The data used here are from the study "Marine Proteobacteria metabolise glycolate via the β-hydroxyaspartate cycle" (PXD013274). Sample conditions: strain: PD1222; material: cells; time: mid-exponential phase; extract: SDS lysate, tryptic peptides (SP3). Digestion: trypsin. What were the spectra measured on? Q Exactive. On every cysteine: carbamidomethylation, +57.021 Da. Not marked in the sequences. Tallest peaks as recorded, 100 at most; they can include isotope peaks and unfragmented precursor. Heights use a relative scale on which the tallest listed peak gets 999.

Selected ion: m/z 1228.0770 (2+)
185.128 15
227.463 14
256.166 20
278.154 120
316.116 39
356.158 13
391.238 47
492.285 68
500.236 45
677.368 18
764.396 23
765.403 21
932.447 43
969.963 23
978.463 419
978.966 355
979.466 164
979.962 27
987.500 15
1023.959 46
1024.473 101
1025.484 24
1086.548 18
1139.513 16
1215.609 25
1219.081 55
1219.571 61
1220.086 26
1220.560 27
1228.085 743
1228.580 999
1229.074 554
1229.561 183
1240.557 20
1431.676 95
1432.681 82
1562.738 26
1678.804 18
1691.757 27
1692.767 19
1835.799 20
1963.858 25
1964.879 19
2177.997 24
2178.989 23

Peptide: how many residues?
22 residues.

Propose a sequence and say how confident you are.
LAAEDPSFRVETDMESGQTIMK
How sure: 99%

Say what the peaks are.
p^2+ 13C (1228.580) | p^2+ (1228.085) | p^2+ 13C2 (1229.074) | y17^2+ (978.463) | y17^2+ 13C (978.966) | y17^2+ 13C2 (979.466) | y2 (278.154) | y9 (1024.473) | b13 (1431.676) | b13 13C (1432.681) | y4 (492.285) | p-H2O^2+ (1219.081) | y3 (391.238) | b19-H2O^2+ (1023.959) | b5 (500.236) | internal-AED (316.116) | b15 (1691.757) | y17^2+ 13C3 (979.962) | b14 (1562.738) | b11 (1215.609) | b18 (1963.858) | y9 13C (1025.484) | b20 (2177.997) | y17-NH3^2+ (969.963) | y7 (764.396) | b20 13C (2178.989) | y7 13C (765.403) | y11 (1240.557) | b3 (256.166) | b17 (1835.799) | b15 13C (1692.767) | y6 (677.368) | b10 (1086.548) | y10 (1139.513) | b9 (987.500) | b2 (185.128)

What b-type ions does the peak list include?
b2, b3, b5, b9, b10, b11, b13, b14, b15, b17, b18 and b20.